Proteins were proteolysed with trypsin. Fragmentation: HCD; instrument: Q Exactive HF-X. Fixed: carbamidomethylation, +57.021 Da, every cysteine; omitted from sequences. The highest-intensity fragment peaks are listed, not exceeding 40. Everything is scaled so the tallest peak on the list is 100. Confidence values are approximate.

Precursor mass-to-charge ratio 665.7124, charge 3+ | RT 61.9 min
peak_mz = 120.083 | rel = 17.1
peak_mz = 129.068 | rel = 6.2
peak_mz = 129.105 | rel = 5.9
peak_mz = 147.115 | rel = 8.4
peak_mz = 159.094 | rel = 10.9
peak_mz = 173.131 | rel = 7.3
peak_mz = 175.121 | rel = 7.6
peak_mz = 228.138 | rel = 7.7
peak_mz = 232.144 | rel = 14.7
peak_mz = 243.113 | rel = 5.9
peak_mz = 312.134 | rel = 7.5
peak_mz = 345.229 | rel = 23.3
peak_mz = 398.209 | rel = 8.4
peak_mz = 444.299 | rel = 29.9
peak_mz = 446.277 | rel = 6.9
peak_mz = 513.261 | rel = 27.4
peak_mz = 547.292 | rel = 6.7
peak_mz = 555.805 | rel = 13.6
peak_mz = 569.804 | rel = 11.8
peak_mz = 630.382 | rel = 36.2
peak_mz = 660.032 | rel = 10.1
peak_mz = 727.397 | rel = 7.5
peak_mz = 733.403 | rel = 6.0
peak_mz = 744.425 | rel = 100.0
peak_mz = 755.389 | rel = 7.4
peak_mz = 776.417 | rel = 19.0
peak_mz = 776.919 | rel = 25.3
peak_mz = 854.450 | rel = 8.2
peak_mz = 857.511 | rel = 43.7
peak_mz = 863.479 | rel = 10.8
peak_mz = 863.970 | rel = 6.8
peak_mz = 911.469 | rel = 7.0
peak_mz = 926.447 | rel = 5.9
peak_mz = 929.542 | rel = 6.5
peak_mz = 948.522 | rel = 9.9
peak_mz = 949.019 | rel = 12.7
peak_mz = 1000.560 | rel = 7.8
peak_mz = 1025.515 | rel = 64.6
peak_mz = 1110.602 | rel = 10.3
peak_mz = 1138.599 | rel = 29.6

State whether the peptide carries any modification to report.
No, there is none to report.

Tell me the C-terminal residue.
That is arginine (R).

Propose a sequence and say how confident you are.
VGITRPDDGNIINWVLGR (90%)

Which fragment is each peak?
a(2) (129.105), imm. W (159.094), y(1) (175.121), internal NI (228.138), y(2) (232.144), y(3) (345.229), y(4) (444.299), b(10)++ (513.261), b(11)++ (569.804), y(5) (630.382), parent-NH3+++ (660.032), y(6)-NH3 (727.397), y(6) (744.425), b(14)++ (776.417), b(14)++ 13C (776.919), b(8) (854.450), y(7) (857.511), b(9) (911.469), y(17)++ (948.522), y(17)++ 13C (949.019), b(10) (1025.515), a(11) (1110.602), b(11) (1138.599)